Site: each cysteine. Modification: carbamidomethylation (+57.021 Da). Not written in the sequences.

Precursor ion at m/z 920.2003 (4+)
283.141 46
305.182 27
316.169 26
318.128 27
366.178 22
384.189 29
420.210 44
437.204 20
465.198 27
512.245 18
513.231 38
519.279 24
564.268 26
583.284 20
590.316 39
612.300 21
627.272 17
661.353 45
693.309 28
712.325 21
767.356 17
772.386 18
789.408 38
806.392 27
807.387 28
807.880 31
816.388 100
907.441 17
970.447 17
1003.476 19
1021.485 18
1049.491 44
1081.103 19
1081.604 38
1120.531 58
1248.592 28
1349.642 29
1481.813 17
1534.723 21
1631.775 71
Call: TTDFVELTNPATNEVIAMVPNATQAEMQAAVDSAK
Confidence: 0.99
PTMs: none | Calculated monoisotopic mass: 3676.7600 Da | Error: +3.3 ppm | Explained intensity: 86%
Annotation: y16++ = 816.388 | y16 = 1631.775 | y11 = 1120.531 | internal NPA = 283.141 | y7 = 661.353 | y10 = 1049.491 | y4 = 420.210 | y6 = 590.316 | internal PATNE = 513.231 | y8 = 789.408 | y16-NH3++ = 807.880 | y13 = 1349.642 | internal TNPA = 384.189 | y12 = 1248.592 | b6 = 693.309 | y16-H2O++ = 807.387 | b3 = 318.128 | y3 = 305.182 | b7 = 806.392 | b4 = 465.198 | b5 = 564.268 | internal IAM = 316.169 | y5 = 519.279 | internal PATNEV = 612.300 | y15 = 1534.723 | a4 = 437.204 | internal PNATQA = 583.284 | b9-H2O = 1003.476 | internal PNATQ = 512.245 | y8-NH3 = 772.386 | b9 = 1021.485 | b8 = 907.441

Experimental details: The runs appear to be proteomic (1 µg total) injections of what may be sand samples, possibly extracted with acetic acid. They fall into two groups (e1 and e2) with three runs each. Digestion enzyme: trypsin. Fragmentation was done with HCD.